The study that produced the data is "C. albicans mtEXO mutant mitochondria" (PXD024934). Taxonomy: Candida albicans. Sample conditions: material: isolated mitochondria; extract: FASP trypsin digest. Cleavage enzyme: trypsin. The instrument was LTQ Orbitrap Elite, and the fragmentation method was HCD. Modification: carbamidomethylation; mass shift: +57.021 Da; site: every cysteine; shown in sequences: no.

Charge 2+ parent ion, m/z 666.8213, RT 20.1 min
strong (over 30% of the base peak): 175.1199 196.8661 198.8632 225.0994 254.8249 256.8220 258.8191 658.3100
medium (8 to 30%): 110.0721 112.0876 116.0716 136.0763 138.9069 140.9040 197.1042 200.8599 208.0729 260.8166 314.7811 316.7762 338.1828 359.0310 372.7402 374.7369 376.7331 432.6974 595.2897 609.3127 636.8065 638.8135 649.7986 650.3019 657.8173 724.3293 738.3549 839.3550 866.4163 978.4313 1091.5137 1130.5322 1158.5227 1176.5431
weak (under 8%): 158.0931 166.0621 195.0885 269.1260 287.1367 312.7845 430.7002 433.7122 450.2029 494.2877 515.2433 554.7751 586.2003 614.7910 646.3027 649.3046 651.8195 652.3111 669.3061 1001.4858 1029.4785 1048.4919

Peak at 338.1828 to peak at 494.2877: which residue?
Subtraction gives 156.1049, which matches the residue mass of arginine (R) (156.1011).

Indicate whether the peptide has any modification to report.
None to report.

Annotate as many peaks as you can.
mz,ion
175.1199,y(1) +R
595.2897,y(4) +QYE
724.3293,y(5) +E
839.3550,y(6) +D
554.7751,y(8)++ +LR
225.0994,b(2) +SH
338.1828,b(3) +L
494.2877,b(4) +R
609.3127,b(5) +D
738.3549,b(6) +E
866.4163,b(7) +Q
433.7122,b(7)++
1029.4785,b(8) +Y
515.2433,b(8)++
1158.5227,b(9) +E
158.0931,y(1)-NH3
287.1367,y(2)-NH3
450.2029,y(3)-NH3
978.4313,y(7)-NH3
1091.5137,y(8)-NH3
614.7910,y(9)-NH3++
197.1042,a(2)
1001.4858,a(8)
1130.5322,a(9)
657.8173,precursor-H2O++
658.3100,precursor-NH3++
110.0721,immonium H
112.0876,immonium R-NH3
136.0763,immonium Y

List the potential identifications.
SHLRDEQYER
Conf.: confident

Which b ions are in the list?
b2, b3, b4, b5, b6, b7, b8 and b9.

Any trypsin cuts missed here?
The enzyme failed to cut after R4, giving a count of 1.

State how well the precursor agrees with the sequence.
A theoretical m/z of 666.8182 puts the error at +4.7 ppm.